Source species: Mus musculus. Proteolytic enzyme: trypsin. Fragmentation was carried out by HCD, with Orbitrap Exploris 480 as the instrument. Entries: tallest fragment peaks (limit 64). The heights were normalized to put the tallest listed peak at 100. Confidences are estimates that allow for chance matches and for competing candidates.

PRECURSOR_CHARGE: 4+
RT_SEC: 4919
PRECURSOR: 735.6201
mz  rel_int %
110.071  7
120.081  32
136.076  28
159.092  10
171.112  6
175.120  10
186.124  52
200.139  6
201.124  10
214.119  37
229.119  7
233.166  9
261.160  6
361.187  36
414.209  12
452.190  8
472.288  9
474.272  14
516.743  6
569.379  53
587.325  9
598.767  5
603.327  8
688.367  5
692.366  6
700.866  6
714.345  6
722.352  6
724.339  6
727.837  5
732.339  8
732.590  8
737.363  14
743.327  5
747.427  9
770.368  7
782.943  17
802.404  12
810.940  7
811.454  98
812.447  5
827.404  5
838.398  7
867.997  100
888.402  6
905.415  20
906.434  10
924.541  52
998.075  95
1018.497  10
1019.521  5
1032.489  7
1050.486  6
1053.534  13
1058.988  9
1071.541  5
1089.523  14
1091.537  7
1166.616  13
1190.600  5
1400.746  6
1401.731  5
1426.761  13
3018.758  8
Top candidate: ADHQPLTEASYVNLPTIALCNTDSPLR (prob. 0.90)
Monoisotopic mass: 2938.4495 Da
Error: +0.6 ppm
Backbone bonds with an ion: 11 of 26
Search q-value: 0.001
Protein: Small ribosomal subunit protein uS2 (Rpsa, P14206)
Taxon: Mus musculus
Neutral mass: 2938.451 Da
Order not fixed by the main ion series: A1-Q4, P5-S10, Y11-L14, P15-I17, S24-L26
Fragment assignments: 110.071 immonium H; 136.076 immonium Y; 175.120 y1; 452.190 b4; 472.288 y4; 516.743 b10-18^2; 587.325 y5; 598.767 b11-17^2; 688.367 y6; 700.866 y13^2; 770.368 b14^2; 802.404 y7; 888.402 y8-17; 905.415 y8; 1018.497 y9; 1032.489 b10-18; 1050.486 b10; 1071.541 y10-18; 1089.523 y10; 1400.746 y13